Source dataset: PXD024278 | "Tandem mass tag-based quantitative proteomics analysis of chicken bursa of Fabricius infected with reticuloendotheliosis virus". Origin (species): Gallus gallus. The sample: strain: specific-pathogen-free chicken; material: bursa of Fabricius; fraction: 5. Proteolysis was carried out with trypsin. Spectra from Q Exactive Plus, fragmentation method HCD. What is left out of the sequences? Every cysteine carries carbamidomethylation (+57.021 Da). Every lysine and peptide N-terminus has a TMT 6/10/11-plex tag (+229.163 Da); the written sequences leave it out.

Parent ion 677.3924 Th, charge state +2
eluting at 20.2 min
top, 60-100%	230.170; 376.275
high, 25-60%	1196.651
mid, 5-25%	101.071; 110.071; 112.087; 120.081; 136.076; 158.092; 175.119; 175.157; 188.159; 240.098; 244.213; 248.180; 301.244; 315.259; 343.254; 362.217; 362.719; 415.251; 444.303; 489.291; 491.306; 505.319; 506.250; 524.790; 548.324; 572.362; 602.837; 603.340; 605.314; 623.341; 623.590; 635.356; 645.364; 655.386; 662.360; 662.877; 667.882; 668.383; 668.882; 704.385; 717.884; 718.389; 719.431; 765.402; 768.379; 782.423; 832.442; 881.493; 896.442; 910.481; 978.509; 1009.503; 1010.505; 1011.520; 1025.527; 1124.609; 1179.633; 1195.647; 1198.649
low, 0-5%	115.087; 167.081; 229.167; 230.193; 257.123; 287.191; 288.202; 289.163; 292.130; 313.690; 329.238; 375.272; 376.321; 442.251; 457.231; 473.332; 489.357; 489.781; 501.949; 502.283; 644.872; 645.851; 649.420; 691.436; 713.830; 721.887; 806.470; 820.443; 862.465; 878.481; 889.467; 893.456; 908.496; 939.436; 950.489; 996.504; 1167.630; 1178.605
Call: LTQFSGN[Deamidated]K
Posterior probability: 99%
Mods: deamidation on N7
Chemical formula: C55[13C]8H102N12[15N]2O18
Error: -0.2 ppm
Residues the ladder does not order: none
Identified fragments:
101.071  Q immonium
120.081  F immonium
230.170  tag ion
292.130  internal FSG
315.259  a(1)+
343.254  b(1)+
376.275  y(1)+
444.303  b(2)+
491.306  y(2)+
548.324  y(3)+
572.362  b(3)+
635.356  y(4)+
668.383  parent-H2O++
668.882  parent-NH3++
691.436  a(4)+
719.431  b(4)+
765.402  y(5)-NH3+
782.423  y(5)+
806.470  b(5)+
893.456  y(6)-NH3+
910.481  y(6)+
978.509  b(7)+
1011.520  y(7)+